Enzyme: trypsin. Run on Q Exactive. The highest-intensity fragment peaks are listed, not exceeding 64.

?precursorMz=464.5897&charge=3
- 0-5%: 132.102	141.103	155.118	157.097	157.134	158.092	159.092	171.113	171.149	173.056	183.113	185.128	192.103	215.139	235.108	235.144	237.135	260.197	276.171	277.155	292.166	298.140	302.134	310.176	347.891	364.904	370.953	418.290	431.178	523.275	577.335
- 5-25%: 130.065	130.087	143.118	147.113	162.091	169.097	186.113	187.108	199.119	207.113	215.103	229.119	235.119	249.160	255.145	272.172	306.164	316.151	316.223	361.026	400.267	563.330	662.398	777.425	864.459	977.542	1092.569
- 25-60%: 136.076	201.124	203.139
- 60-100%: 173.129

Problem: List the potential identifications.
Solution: TVVDLSDVYKPR
Probability: 99%
Lower-ranked matches: none

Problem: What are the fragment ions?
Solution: a2 (173.129) | b2 (201.124) | imm. Y (136.076) | y7 (864.459) | y4 (563.330) | y2 (272.172) | y5 (662.398) | internal VD (215.103) | internal VD-CO (187.108) | y6 (777.425) | internal DL (229.119) | y8 (977.542) | y3 (400.267) | y2-NH3 (255.145) | y9 (1092.569) | internal DLS (316.151) | b2-H2O (183.113) | y1-NH3 (158.092) | internal YK (292.166) | internal SDV (302.134) | internal DLSD (431.178) | internal DLS-H2O (298.140)

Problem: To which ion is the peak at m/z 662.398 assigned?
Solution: What appears at m/z 662.398 is y5, namely the last 5 residues (VYKPR), charge 1+.

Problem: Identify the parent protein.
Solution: Coiled-coil domain-containing protein 93 (CCDC93, F6VF38), residues 168 to 179 (other genes whose proteins hold it: 1).